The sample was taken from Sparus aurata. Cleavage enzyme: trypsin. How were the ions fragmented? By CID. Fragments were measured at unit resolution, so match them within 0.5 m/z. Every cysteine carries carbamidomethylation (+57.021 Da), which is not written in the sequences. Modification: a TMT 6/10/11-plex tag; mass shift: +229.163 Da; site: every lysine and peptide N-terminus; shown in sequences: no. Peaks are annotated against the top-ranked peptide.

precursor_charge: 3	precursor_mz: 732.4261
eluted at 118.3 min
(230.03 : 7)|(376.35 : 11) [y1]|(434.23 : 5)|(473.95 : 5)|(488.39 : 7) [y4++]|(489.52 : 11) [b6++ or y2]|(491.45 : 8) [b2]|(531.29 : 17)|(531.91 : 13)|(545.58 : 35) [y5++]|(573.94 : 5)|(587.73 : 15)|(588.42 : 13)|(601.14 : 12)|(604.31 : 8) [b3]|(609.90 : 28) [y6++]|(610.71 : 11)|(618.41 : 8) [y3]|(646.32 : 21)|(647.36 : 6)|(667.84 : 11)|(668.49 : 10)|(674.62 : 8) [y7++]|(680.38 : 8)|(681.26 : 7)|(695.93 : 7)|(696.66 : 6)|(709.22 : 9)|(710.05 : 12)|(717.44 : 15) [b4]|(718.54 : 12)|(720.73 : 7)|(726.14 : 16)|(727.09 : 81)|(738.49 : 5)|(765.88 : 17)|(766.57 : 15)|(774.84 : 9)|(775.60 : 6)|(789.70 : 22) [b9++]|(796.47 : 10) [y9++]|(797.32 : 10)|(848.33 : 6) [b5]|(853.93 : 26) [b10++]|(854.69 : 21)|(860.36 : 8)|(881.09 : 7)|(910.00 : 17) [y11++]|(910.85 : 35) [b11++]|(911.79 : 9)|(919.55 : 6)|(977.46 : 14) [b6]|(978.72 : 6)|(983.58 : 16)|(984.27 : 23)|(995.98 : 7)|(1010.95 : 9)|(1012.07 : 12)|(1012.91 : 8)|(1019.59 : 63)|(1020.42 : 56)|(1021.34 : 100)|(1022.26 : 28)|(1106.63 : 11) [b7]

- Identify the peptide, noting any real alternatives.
  * FNLLMEENKELK [firm]

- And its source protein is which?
  MYC binding protein (MYCBP, A0A671YY55), residues 76 to 87.

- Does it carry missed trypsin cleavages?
  Yes: after K9 (1 in all).

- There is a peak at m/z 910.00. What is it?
  The ion at m/z 910.00 is y11++, corresponding to the last 11 residues (NLLMEENKELK), charge 2+.

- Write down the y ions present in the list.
  y1, y3, y4, y5, y6, y7, y9 and y11.